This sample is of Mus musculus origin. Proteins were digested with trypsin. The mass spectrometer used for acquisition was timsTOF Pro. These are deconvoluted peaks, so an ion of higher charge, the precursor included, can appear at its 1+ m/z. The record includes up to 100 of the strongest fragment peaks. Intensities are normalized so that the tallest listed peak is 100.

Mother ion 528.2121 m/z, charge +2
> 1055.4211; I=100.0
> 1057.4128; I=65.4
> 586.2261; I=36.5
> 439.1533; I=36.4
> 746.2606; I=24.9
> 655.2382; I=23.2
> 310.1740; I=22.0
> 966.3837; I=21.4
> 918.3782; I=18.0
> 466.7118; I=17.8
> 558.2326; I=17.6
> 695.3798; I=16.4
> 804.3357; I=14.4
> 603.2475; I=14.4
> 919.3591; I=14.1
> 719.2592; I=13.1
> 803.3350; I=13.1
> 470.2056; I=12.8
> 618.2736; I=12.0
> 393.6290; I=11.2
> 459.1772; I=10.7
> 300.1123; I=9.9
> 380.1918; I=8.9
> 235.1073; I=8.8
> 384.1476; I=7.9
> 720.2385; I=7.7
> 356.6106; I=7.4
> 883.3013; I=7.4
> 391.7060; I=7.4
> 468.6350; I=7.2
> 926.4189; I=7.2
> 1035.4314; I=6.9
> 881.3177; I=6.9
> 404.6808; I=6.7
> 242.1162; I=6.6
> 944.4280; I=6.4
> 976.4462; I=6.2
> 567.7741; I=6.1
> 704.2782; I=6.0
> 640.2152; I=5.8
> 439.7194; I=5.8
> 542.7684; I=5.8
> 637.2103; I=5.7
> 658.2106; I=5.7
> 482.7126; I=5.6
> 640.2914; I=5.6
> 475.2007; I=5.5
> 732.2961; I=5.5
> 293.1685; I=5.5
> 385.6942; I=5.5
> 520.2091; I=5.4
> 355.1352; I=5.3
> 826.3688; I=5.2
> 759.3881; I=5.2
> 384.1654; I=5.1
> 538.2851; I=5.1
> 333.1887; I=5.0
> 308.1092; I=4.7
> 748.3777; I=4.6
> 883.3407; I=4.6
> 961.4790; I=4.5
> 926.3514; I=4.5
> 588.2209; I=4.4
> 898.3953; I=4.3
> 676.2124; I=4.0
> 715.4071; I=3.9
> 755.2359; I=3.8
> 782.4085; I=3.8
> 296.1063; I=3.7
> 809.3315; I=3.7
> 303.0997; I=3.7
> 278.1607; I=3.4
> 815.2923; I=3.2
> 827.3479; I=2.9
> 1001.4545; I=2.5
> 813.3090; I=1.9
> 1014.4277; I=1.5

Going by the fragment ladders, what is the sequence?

The precursor has m/z 528.2121 and charge 2+, which gives a neutral mass of 1054.410 Da.

The y series goes from the C-terminus, and its starting value is water plus a proton (19.018):
y2 310.1740: +291.1562 = a mass that would fit K + Y
y3 470.2056: +160.0316 = C(+57.02)
y5 732.2961: +262.0905 = a mass that would fit D + F, or M + M
y6 803.3350: +71.0389 = A
y7 918.3782: +115.0432 = maybe D
Whole peptide (MH+) minus the last y ion: 137.04 = H

Reading from the N-terminal end, the b series starts at a proton (1.007):
b 439.1533: +438.1460 = a gap, not read here
b 586.2261: +147.0728 = F
b 746.2606: +160.0345 = C(+57.02)
What is left from the last b ion to MH+ less water: 291.15 = a mass that would fit K + Y

b 439.1533 plus y 732.2961 differs from the neutral mass plus two protons by 115.03 = D

Combined: H(115.0432 Da)ADFC(cam)(291.1562 Da). These steps give only the mass of each gap.

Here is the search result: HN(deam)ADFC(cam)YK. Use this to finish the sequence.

115.0432 = N(deam) (calculated 115.027)
291.1562 = YK (calculated 291.158)
The whole peptide comes to 1054.418 Da, against 1054.410 measured.

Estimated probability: 99%
What each peak is:
1055.4211 → precursor
586.2261 → b5
439.1533 → b4
746.2606 → b6
310.1740 → y2
918.3782 → y7
558.2326 → a5
803.3350 → y6
470.2056 → y3
732.2961 → y5